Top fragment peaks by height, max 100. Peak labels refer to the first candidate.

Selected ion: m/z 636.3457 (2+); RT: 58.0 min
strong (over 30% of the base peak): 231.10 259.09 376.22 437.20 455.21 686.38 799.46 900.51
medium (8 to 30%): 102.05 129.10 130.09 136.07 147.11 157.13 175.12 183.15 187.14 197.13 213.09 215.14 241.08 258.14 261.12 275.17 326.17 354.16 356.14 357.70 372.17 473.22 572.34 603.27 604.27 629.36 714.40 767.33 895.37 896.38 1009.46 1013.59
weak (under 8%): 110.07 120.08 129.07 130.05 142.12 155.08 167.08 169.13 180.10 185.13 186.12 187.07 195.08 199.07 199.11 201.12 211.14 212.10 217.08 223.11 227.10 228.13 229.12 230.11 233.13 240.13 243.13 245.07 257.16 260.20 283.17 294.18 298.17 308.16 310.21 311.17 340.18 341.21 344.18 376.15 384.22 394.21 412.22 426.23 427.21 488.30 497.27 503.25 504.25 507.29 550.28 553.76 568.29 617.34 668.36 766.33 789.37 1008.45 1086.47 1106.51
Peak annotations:
  147.11 y1 +K
  275.17 y2 +Q
  376.22 y3 +T
  572.34 y5 +PV
  629.36 y6 +G
  686.38 y7 +G
  799.46 y8 +L
  900.51 y9 +T
  1013.59 y10 +I
  259.09 b2 +EE
  372.17 b3 +I
  473.22 b4 +T
  129.10 y1-18
  130.09 y1-17
  257.16 y2-18
  258.14 y2-17
  668.36 y7-18
  241.08 b2-18
  354.16 b3-18
  455.21 b4-18
  568.29 b5-18
  102.05 a1
  231.10 a2
  344.18 a3
  155.08 GP internal
  169.13 PV-28 internal
  187.14 IT-28 internal
  197.13 PV internal
  201.12 VT internal
  212.10 GGP internal
  215.14 IT internal
  228.13 LGG internal
  230.11 TQ internal
  243.13 EI internal
  298.17 PVT internal
  311.17 GGPV internal
  426.23 PVTQ internal
Peptide call: EEITLGGPVTQK
P(correct): 99%
Other candidates: n/a
Modified residues: none | Chemical formula: C55H94N14O20 | Intensity explained: 62% | Cleavages seen: 9 of 11 | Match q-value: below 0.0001 | Source protein: Lissencephaly-1 homolog (pafah1b1, A0A671X6F5) | Location: 77-88 | Organism: Sparus aurata

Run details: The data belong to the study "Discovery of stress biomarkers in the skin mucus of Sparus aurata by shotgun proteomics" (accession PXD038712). The material is from Sparus aurata. Experimental condition: material: skin mucus; treatment: repeated net-handling. enzyme=trypsin. Instrument for these spectra: Q Exactive.